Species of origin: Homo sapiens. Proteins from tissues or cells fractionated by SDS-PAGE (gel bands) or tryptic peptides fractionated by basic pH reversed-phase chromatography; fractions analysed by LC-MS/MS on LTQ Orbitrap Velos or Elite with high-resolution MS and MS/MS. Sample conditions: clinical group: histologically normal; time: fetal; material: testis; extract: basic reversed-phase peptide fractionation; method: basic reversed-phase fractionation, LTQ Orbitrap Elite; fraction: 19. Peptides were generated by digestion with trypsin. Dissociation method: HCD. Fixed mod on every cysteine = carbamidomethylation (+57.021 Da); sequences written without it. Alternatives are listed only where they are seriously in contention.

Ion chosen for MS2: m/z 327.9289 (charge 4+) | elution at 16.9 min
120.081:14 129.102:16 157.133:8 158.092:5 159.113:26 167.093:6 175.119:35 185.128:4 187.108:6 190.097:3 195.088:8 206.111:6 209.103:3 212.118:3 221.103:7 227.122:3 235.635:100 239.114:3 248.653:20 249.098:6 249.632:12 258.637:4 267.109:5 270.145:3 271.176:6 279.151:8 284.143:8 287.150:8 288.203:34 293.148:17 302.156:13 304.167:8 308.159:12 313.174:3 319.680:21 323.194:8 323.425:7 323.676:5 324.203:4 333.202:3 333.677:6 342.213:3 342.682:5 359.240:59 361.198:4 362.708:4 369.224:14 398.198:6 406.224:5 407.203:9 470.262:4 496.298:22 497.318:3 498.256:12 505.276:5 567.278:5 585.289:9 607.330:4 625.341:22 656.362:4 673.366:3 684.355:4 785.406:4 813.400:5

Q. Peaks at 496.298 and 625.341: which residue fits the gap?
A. The spacing of 129.043 matches glutamate (E), whose residue mass is 129.043.

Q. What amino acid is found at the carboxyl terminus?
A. Arginine (R).

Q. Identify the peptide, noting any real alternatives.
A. FRGHSVEHALR
Estimated confidence: 0.99
Lower-ranked matches: none

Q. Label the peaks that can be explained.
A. {"359.240": "y3", "175.119": "y1", "288.203": "y2", "159.113": "int(SV-CO)", "496.298": "y4", "625.341": "y5", "248.653": "y4²⁺", "293.148": "b5²⁺", "120.081": "imm. F", "249.632": "b4²⁺", "498.256": "b4", "407.203": "b7²⁺", "585.289": "b5", "304.167": "y5-H2O²⁺", "157.133": "int(AL-CO)", "195.088": "int(GH)", "284.143": "b5-H2O²⁺", "287.150": "b2-NH3", "323.425": "parent-H2O⁴⁺", "333.677": "b6-H2O²⁺", "167.093": "int(GH-CO)", "398.198": "b7-H2O²⁺", "271.176": "y2-NH3", "187.108": "int(SV)", "249.098": "int(EH-H2O)", "158.092": "y1-NH3", "813.400": "b7", "567.278": "b5-H2O", "323.676": "parent-H2O⁴⁺ isotope", "406.224": "y7²⁺", "267.109": "int(EH)", "342.682": "b6²⁺", "785.406": "a7", "656.362": "a6", "362.708": "y6²⁺", "470.262": "a4", "185.128": "int(AL)", "607.330": "y5-H2O", "684.355": "b6", "361.198": "b3", "313.174": "y5²⁺", "342.213": "y3-NH3", "209.103": "int(HA)", "333.202": "a3", "239.114": "int(EH-CO)"}

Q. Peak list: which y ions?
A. y1, y2, y3, y4, y5, y6 and y7.

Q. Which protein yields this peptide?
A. Heat shock 70 kDa protein 12A (HSPA12A, O43301), residues 416 to 426.

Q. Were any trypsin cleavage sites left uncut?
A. The peptide has 1, after R2.